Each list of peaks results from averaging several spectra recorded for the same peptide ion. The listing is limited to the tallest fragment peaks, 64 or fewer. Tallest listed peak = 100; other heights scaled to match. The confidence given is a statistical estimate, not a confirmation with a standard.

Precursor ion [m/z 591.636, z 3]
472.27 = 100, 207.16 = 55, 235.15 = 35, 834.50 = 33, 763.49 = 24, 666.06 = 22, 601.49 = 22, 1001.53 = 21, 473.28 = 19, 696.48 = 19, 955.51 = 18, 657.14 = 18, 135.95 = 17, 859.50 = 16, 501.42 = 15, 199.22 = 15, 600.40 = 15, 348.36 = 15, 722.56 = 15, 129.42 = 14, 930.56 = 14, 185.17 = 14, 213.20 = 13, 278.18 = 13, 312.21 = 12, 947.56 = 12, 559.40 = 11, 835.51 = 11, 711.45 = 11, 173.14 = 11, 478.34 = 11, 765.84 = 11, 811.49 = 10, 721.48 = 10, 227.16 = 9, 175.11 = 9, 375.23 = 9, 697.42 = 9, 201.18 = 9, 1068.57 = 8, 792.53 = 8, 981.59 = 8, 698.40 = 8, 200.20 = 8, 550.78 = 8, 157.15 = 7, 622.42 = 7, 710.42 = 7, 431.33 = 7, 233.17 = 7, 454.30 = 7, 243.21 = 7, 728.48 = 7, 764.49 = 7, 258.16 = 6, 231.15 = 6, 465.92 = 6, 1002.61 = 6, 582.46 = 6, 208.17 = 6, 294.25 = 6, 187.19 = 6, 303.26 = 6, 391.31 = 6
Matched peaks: Y immonium at 135.95, y1-H2O at 157.15, y1 at 175.11, b2-H2O at 213.20, b2 at 231.15, y2 at 303.26, b3-H2O at 312.21, y3 at 431.33, y7²⁺ at 465.92, y8²⁺ at 501.42, y9²⁺ at 550.78, y4 at 559.40, y10²⁺ at 601.49, y11-H2O²⁺ at 657.14, y11²⁺ at 666.06, y5 at 696.48, y5 isotope at 697.42, y12²⁺ at 722.56, y6 at 859.50, y7 at 930.56, y8 at 1001.53, y8 isotope at 1002.61
Peptide: ETVLETVAAYHQQQR (high)
Mods: none; Cleavages seen: 13 of 14

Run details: Sample from Zea mays. Fragmentation: HCD. MS2 resolution: low (0.5 m/z tolerance).